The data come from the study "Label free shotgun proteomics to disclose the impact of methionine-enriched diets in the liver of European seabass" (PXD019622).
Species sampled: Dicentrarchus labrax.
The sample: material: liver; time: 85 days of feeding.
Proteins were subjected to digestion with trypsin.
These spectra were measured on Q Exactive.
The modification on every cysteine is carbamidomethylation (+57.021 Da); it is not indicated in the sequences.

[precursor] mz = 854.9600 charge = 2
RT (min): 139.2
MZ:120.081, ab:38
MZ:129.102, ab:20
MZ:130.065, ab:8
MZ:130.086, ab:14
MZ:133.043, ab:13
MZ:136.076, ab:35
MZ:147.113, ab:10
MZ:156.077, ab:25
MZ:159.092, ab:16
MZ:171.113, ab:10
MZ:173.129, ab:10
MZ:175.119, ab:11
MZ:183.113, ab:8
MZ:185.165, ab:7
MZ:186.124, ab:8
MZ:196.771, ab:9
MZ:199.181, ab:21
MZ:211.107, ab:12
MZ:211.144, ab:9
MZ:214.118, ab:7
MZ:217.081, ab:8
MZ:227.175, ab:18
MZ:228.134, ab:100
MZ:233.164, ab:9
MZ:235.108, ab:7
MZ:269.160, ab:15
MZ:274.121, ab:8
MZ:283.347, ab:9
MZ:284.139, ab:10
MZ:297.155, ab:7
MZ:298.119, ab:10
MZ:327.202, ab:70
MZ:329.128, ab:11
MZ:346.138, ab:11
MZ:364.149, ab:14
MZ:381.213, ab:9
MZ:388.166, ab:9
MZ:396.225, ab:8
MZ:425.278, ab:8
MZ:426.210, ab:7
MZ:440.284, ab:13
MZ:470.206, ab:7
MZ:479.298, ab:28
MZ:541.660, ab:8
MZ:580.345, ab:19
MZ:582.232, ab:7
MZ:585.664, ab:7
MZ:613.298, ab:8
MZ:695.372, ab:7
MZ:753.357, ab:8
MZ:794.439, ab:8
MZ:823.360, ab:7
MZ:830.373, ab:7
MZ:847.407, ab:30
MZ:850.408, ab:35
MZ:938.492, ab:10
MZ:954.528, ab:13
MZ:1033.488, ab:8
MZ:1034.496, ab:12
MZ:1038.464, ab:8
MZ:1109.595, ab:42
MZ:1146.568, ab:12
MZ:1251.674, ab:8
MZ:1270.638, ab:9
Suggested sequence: INVLCPAFVDTPLLH
Match probability: 0.99
Calculated mass: 1707.9018 Da | Error: +2.1 ppm | Intensity explained: 43% | Bond coverage: 10 of 14 | From protein: 15-hydroxyprostaglandin dehydrogenase [NAD(+)] (hpgd, A0A8C4F9E4) | Residues: 201-215 | Taxon: Dicentrarchus labrax | Residues the ladder does not order: I1-N2, P6-F8, P12-L13
Marked peaks:
MZ:120.081, ab:38, annotation:immonium F
MZ:129.102, ab:20, annotation:unknown
MZ:130.065, ab:8, annotation:unknown
MZ:130.086, ab:14, annotation:unknown
MZ:133.043, ab:13, annotation:immonium C(cam)
MZ:136.076, ab:35, annotation:unknown
MZ:147.113, ab:10, annotation:unknown
MZ:156.077, ab:25, annotation:y1
MZ:159.092, ab:16, annotation:unknown
MZ:171.113, ab:10, annotation:unknown
MZ:173.129, ab:10, annotation:unknown
MZ:175.119, ab:11, annotation:unknown
MZ:183.113, ab:8, annotation:unknown
MZ:185.165, ab:7, annotation:unknown
MZ:186.124, ab:8, annotation:unknown
MZ:196.771, ab:9, annotation:unknown
MZ:199.181, ab:21, annotation:unknown
MZ:211.107, ab:12, annotation:b2-NH3
MZ:211.144, ab:9, annotation:unknown
MZ:214.118, ab:7, annotation:unknown
MZ:217.081, ab:8, annotation:unknown
MZ:227.175, ab:18, annotation:unknown
MZ:228.134, ab:100, annotation:b2
MZ:233.164, ab:9, annotation:unknown
MZ:235.108, ab:7, annotation:unknown
MZ:269.160, ab:15, annotation:y2
MZ:274.121, ab:8, annotation:unknown
MZ:283.347, ab:9, annotation:unknown
MZ:284.139, ab:10, annotation:unknown
MZ:297.155, ab:7, annotation:unknown
MZ:298.119, ab:10, annotation:unknown
MZ:327.202, ab:70, annotation:b3
MZ:329.128, ab:11, annotation:int CPA
MZ:346.138, ab:11, annotation:unknown
MZ:364.149, ab:14, annotation:unknown
MZ:381.213, ab:9, annotation:unknown
MZ:388.166, ab:9, annotation:unknown
MZ:396.225, ab:8, annotation:unknown
MZ:425.278, ab:8, annotation:int TPLL
MZ:426.210, ab:7, annotation:unknown
MZ:440.284, ab:13, annotation:b4
MZ:470.206, ab:7, annotation:unknown
MZ:479.298, ab:28, annotation:y4
MZ:541.660, ab:8, annotation:unknown
MZ:580.345, ab:19, annotation:y5
MZ:582.232, ab:7, annotation:unknown
MZ:585.664, ab:7, annotation:unknown
MZ:613.298, ab:8, annotation:unknown
MZ:695.372, ab:7, annotation:y6
MZ:753.357, ab:8, annotation:unknown
MZ:794.439, ab:8, annotation:y7
MZ:823.360, ab:7, annotation:unknown
MZ:830.373, ab:7, annotation:unknown
MZ:847.407, ab:30, annotation:unknown
MZ:850.408, ab:35, annotation:unknown
MZ:938.492, ab:10, annotation:unknown
MZ:954.528, ab:13, annotation:unknown
MZ:1033.488, ab:8, annotation:unknown
MZ:1034.496, ab:12, annotation:unknown
MZ:1038.464, ab:8, annotation:unknown
MZ:1109.595, ab:42, annotation:y10
MZ:1146.568, ab:12, annotation:unknown
MZ:1251.674, ab:8, annotation:unknown
MZ:1270.638, ab:9, annotation:unknown